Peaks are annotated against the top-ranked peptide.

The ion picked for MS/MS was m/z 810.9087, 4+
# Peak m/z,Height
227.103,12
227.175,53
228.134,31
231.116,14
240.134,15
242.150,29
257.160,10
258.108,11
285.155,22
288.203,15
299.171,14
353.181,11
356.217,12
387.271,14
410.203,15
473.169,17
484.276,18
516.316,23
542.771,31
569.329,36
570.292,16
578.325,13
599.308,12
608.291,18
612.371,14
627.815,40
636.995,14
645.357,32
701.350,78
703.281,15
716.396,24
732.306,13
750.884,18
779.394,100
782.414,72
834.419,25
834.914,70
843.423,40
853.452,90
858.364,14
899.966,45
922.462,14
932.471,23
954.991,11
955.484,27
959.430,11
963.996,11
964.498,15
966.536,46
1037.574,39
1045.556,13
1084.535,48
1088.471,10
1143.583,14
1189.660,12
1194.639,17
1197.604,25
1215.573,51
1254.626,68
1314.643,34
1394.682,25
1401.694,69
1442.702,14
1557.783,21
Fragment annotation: 288.20 (y2) | 387.27 (y3) | 516.32 (y4) | 645.36 (y5) | 782.41 (y6) | 853.45 (y7) | 285.16 (y7+++) | 966.54 (y8) | 1037.57 (y9) | 1197.60 (y10) | 599.31 (y10++) | 1254.63 (y11) | 627.82 (y11++) | 1401.69 (y12) | 701.35 (y12++) | 750.88 (y13++) | 1557.78 (y14) | 779.39 (y14++) | 843.42 (y15++) | 899.97 (y16++) | 964.00 (y17++) | 227.18 (b2) | 356.22 (b3) | 484.28 (b4) | 612.37 (b5) | 1084.54 (b9) | 542.77 (b9++) | 1215.57 (b10) | 608.29 (b10++) | 1314.64 (b11) | 1442.70 (b12) | 834.42 (y15-H2O++) | 834.91 (y15-NH3++) | 954.99 (y17-H2O++) | 955.48 (y17-NH3++) | 227.10 (int(PE)) | 228.13 (int(VQ)) | 231.12 (int(MV)) | 242.15 (int(QL)) | 257.16 (int(QK)) | 258.11 (int(EQ)) | 299.17 (int(LQG)) | 473.17 (int(PEMD)) | 703.28 (int(PEMDMV)) | 964.50 (y17++ 13C)
Candidates:
1. LLEQKPEMDMVQLQGVFGC[Carbamidomethyl]ALAHEEVIR - 0.99
Formula: C141H230N38O43S3
Calculated mass: 3239.6141 Da
Precursor mass error: -2.6 ppm
Bonds covered: 22 of 27
Organism: Sparus aurata
Order not fixed by the main ion series: P6-D9, I27-R28

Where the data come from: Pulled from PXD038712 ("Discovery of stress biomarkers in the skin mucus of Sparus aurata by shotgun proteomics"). The sample derives from Sparus aurata. The sample: material: skin mucus; treatment: hypoxia. Peptides were generated by digestion with trypsin. Data acquired on Q Exactive.